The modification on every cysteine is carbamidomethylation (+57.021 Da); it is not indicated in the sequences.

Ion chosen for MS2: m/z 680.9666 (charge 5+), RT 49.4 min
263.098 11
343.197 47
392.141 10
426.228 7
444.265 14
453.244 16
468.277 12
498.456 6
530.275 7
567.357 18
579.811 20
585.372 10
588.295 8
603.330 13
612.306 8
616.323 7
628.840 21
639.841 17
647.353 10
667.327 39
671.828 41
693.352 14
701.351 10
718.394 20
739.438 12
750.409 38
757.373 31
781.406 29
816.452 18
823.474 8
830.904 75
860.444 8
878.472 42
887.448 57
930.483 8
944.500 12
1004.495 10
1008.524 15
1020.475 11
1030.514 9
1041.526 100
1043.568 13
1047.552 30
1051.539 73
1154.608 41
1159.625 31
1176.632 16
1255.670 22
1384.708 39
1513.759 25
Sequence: TLLVSAPGLGQYVSGAILFEETLYQSTTEGKK
Posterior probability: 90%
PTMs: none; Formula: C154H246N36O50; Theoretical neutral mass: 3399.7814 Da; Bonds covered: 12 of 31; Observed mass: 3399.797 Da; Order not fixed by the main ion series: T1-A6, P7-G8, L9-V13, S14-I17, S26-K32
Annotated peaks: y9 1041.526 | y14^2 830.904 | y19^2 1051.539 | y15^2 887.448 | y8 878.472 | y10 1154.608 | y12 1384.708 | y7 750.409 | y13^2 757.373 | y13 1513.759 | y11 1255.670 | b6-18 567.357 | internal PGLGQ 453.244 | b8 739.438 | y19^3 701.351 | b6 585.372 | y8-18 860.444

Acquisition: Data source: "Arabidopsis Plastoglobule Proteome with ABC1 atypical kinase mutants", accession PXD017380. The material is from Arabidopsis thaliana. The digesting enzyme was trypsin. MS instrument: Q Exactive.